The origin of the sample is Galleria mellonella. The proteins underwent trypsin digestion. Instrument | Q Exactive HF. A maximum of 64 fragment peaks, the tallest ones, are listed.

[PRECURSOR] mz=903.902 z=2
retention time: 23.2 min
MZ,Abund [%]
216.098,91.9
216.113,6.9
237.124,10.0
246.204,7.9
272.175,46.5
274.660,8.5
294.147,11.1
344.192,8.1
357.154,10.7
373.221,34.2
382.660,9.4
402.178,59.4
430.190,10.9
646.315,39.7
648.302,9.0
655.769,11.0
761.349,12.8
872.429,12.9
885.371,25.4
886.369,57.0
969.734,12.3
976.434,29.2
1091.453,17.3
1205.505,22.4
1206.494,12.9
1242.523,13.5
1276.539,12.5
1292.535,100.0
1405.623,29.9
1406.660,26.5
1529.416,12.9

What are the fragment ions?
272.175 is y2+ +PR; 373.221 is y3+ +T; 646.315 is y6+ +GTD; 761.349 is y7+ +D; 976.434 is y9+ +NT; 1091.453 is y10+ +D; 1205.505 is y11+ +N; 1292.535 is y12+ +S; 1405.623 is y13+ +I; 216.098 is b2+ +SQ; 402.178 is b3+ +W

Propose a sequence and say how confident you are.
{"SQWISNDNTDGTDTPR": "99%"}

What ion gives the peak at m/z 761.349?
The identity of the m/z 761.349 peak is y7+: the last 7 residues (DGTDTPR), charge 1+.

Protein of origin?
Uncharacterized protein LOC113519932 isoform X2 (LOC113519932, A0A6J1X4M9), residues 577 to 592.

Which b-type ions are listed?
b2 and b3.